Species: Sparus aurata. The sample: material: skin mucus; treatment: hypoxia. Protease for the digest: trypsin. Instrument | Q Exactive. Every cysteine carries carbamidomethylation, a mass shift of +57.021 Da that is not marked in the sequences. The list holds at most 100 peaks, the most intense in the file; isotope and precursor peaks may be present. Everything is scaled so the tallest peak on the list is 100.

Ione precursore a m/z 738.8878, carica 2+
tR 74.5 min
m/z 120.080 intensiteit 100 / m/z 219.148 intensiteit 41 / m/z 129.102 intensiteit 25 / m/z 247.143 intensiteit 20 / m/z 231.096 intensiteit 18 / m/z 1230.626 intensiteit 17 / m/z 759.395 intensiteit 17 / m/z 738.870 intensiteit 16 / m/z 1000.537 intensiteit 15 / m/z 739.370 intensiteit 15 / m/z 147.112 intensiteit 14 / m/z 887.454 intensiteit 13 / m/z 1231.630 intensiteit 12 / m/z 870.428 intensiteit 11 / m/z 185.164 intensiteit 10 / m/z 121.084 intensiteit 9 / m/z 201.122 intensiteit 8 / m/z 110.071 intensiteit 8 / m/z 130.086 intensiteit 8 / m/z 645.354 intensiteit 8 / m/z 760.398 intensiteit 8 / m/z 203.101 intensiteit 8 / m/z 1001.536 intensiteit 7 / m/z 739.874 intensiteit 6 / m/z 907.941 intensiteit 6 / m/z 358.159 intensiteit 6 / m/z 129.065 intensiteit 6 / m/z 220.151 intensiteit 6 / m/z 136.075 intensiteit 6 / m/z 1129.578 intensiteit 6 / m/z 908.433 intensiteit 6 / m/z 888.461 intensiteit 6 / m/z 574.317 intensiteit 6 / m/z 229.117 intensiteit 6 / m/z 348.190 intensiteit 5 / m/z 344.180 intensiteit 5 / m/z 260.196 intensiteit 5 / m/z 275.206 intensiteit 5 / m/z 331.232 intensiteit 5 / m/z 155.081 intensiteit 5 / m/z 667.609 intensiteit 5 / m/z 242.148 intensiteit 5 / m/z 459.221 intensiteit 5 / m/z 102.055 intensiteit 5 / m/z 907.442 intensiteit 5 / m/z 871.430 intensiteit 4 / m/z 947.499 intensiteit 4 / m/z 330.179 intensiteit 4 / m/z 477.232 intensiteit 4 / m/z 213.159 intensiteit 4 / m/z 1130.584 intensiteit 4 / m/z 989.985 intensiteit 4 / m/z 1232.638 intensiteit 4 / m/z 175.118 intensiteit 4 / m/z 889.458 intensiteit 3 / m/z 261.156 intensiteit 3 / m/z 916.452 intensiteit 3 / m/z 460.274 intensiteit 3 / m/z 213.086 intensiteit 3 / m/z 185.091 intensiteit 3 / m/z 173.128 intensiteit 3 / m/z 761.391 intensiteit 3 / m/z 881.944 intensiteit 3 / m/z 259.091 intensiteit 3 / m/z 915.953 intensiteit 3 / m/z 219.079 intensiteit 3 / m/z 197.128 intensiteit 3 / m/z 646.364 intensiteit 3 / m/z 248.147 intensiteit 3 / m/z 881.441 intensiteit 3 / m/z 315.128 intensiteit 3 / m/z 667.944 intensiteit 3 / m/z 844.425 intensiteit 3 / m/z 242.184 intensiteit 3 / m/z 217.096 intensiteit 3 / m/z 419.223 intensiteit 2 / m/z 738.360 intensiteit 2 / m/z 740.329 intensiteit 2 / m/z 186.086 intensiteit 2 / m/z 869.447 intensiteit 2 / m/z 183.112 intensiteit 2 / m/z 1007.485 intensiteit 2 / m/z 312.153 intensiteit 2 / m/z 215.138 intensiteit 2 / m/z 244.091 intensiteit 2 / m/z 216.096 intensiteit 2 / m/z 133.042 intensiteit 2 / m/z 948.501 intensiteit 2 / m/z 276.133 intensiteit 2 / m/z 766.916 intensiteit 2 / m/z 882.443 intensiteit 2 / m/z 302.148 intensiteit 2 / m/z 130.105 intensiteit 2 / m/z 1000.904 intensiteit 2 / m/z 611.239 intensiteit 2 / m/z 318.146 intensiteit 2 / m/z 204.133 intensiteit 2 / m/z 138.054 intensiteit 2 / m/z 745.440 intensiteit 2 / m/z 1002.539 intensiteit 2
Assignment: FVTELQNANEALK
Reliability: 99%
Modified residues: none | Elemental formula: C65H105N17O22 | Error: -0.7 ppm | Bonds covered: 11 of 12 | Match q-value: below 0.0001 | From protein: Translocated promoter region, nuclear basket protein (TPR, A0A671VJL2) | Residues: 28-40 | Species: Sparus aurata | Residues the ladder does not order: F1-V2
Marked peaks: 120.080 [imm. F]; 219.148 [a2]; 129.102 [y1-H2O]; 247.143 [b2]; 231.096 [TE internal]; 1230.626 [y11]; 759.395 [y7]; 1000.537 [y9]; 147.112 [y1]; 887.454 [y8]; 1231.630 [y11 isotope]; 870.428 [y8-NH3]; 121.084 [imm. F isotope]; 201.122 [VT internal]; 130.086 [y1-NH3]; 645.354 [y6]; 760.398 [y7 isotope]; 203.101 [TE-CO internal]; 1001.536 [y9 isotope]; 220.151 [a2 isotope]; 1129.578 [y10]; 888.461 [y8 isotope]; 574.317 [y5]; 348.190 [b3]; 344.180 [TEL internal]; 260.196 [y2]; 331.232 [y3]; 242.148 [LQ internal]; 459.221 [b4-H2O]; 102.055 [imm. E]; 871.430 [y8-NH3 isotope]; 330.179 [b3-H2O]; 477.232 [b4]; 1130.584 [y10 isotope]; 1232.638 [y11 2nd isotope]; 889.458 [y8 2nd isotope]; 460.274 [y4]; 213.086 [TE-H2O internal]; 173.128 [VT-CO internal]; 248.147 [b2 isotope]; 315.128 [ANE internal]; 242.184 [y2-H2O]; 186.086 [NA internal]; 869.447 [y8-H2O]; 183.112 [VT-H2O internal]; 244.091 [NE internal]; 216.096 [NE-CO internal]; 130.105 [y1-H2O isotope]; 1002.539 [y9 2nd isotope]